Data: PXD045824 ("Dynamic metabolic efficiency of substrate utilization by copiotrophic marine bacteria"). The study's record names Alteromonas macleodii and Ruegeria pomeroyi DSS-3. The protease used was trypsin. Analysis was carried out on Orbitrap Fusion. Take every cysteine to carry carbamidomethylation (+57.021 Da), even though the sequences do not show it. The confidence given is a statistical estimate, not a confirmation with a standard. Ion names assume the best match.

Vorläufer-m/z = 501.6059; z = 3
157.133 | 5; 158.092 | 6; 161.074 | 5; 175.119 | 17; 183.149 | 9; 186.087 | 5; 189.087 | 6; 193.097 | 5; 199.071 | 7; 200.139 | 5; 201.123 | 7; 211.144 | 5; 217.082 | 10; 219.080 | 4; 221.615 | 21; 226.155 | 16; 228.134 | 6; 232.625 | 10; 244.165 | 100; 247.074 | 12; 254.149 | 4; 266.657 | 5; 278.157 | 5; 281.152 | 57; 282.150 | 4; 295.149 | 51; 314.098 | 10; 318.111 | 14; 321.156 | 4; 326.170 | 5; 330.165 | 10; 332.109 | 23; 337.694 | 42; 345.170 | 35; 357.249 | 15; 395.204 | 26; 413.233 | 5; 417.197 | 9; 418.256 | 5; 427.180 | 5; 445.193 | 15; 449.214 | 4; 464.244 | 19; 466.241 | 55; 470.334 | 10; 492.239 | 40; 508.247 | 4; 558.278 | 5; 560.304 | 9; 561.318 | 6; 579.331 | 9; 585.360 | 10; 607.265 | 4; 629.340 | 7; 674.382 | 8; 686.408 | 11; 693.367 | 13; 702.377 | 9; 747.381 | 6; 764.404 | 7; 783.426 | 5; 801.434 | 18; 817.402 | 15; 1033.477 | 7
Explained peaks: 244.17: y2; 357.25: y3; 470.33: y4; 585.36: y5; 686.41: y6; 801.43: y7; 345.17: b3; 492.24: b4; 295.15: b5++; 702.38: b6; 817.40: b7; 1033.48: b9; 226.16: y2-H2O; 783.43: y7-H2O; 161.07: a2; 464.24: a4; 674.38: a6; 314.10: internal DTD-H2O; 326.17: internal PLD; 330.17: internal LDT; 332.11: internal DTD; 445.19: internal LDTD
Plausible peptides:
1. GMRFPLDTDILPK [0.99]
Modifications: none
Formula: C68H111N17O19S
Calculated mass: 1501.7963 Da
Precursor error: -0.3 ppm
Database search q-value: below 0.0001
Protein match: Methyltransferase, FkbM family (SPO2650, Q5LQ46)
Location: 17-29
Probable co-eluting peptide: MDALSSMANIAGYR (3+, m/z 500.57): 175.12: y1; 247.07: b2; 318.11: b3; 395.20: y3; 466.24: y4; 693.37: y6; 764.40: y7